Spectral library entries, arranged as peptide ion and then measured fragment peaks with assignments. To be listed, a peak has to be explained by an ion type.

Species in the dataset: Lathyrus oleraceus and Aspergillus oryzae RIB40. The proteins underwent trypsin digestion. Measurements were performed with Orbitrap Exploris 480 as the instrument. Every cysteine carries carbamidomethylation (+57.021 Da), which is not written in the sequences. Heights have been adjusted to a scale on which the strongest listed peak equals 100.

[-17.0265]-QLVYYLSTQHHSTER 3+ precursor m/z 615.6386
136.076 ... 100 [immonium Y]
598.294 ... 73 [y10^2]
679.826 ... 64 [y11^2]
541.752 ... 51 [y9^2]
761.364 ... 33 [y12^2]
629.309 ... 25 [y5]
324.193 ... 17 [b3]
498.740 ... 11 [y8^2 isotope]
492.249 ... 11 [y4]
498.243 ... 9 [y8^2]
296.198 ... 9 [a3]
Estimated confidence: 0.99

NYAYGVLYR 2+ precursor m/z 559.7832
841.458 ... 100 [y7]
250.119 ... 86 [a2]
770.422 ... 77 [y6]
136.076 ... 59 [immonium Y]
607.360 ... 47 [y5]
349.149 ... 36 [b3]
278.113 ... 34 [b2]
451.270 ... 14 [y3]
175.120 ... 14 [y1]
261.089 ... 10 [b2-NH3]
550.336 ... 7 [y4]
Estimated confidence: 0.99